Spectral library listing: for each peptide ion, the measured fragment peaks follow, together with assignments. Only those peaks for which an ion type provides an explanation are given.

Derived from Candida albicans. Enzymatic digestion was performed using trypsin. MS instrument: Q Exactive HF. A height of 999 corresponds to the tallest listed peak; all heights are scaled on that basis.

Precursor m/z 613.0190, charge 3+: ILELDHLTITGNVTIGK
129.102	661	y_1-H2O
147.113	157	y_1
199.180	999	a_2
204.134	314	y_2
227.175	369	b_2
317.218	162	y_3
418.264	232	y_4
627.363	151	y_12(2+)
688.401	247	y_7
721.385	163	b_6
741.416	151	y_14(2+)
789.445	371	y_8
796.932	254	y_15-H2O(2+)
797.439	292	y_15-H2O(2+)+i
805.938	613	y_15(2+)
862.480	468	y_16(2+)
902.526	206	y_9
917.508	161	b_8-H2O
935.517	152	b_8
1003.574	346	y_10
1116.658	218	y_11
Match probability: 99%

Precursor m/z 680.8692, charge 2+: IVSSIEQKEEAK
129.102	126	y_1-H2O
147.113	109	y_1
185.165	643	a_2
187.108	25	internal-VS
213.160	390	b_2
218.150	215	y_2
257.161	23	internal-QK
282.182	33	b_3-H2O
300.192	64	b_3
347.192	41	y_3
369.214	109	b_4-H2O
387.225	45	b_4
458.225	49	y_4-H2O
476.235	84	y_4
482.296	52	b_5-H2O
487.762	33	y_8(2+)
531.279	90	y_9(2+)
566.285	34	y_10-NH3(2+)
574.793	700	y_10(2+)
586.319	43	y_5-H2O
604.330	88	y_5
615.327	37	y_11-H2O(2+)
624.326	257	y_11(2+)
671.866	75	p-H2O(2+)
732.389	94	y_6
843.425	36	y_7-H2O
844.406	63	y_7-NH3
861.430	258	y_7
974.511	184	y_8
1061.548	189	y_9
1130.566	66	y_10-H2O
1143.587	131	b_10
1148.578	999	y_10
Match probability: 99%

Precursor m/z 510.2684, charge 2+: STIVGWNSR
161.092	52	a_2
171.076	74	b_2-H2O
175.118	95	y_1
189.086	112	b_2
284.160	356	b_3-H2O
302.170	129	b_3
562.271	108	y_4
619.292	999	y_5
718.360	762	y_6
831.444	233	y_7
Match probability: 99%